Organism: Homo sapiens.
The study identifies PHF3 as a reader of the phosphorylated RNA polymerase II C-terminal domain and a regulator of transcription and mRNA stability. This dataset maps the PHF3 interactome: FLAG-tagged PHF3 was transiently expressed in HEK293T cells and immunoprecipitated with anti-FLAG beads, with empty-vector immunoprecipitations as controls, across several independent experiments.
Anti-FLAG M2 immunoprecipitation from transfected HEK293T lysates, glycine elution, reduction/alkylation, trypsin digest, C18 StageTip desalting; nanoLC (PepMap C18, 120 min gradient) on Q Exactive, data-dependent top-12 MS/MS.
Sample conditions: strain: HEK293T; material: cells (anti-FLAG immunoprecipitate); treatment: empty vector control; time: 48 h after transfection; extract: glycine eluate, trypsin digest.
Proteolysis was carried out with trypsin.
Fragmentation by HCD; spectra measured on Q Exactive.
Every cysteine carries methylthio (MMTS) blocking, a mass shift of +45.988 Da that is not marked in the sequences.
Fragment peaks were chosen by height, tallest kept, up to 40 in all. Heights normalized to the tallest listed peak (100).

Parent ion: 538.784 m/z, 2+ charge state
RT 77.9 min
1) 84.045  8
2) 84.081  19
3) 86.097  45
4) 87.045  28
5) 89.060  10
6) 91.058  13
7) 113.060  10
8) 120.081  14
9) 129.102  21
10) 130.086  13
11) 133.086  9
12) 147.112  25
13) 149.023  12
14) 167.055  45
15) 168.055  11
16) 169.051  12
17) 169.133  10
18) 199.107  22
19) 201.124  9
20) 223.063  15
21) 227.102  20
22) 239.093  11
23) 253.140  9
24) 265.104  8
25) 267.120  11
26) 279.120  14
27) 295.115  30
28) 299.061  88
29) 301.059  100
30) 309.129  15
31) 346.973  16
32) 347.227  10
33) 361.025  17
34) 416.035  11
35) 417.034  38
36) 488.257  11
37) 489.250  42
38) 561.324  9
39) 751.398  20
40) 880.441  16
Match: VPEW(+3.99)VDTVK
Match probability: 90%
Molecular formula: C49H77N11O16
Calculated monoisotopic mass: 1075.5550 Da
Protein match: Small ribosomal subunit protein eS19 (RPS19, P39019)
Protein positions: 30-38
Identified fragments: 84.045 Imm-E-H2O, 84.081 Imm-K-NH3, 129.102 y1-H2O, 130.086 y1-NH3, 147.112 y1, 169.133 a2, 347.227 y3, 489.250 y8^2+, 561.324 y5, 751.398 y6, 880.441 y7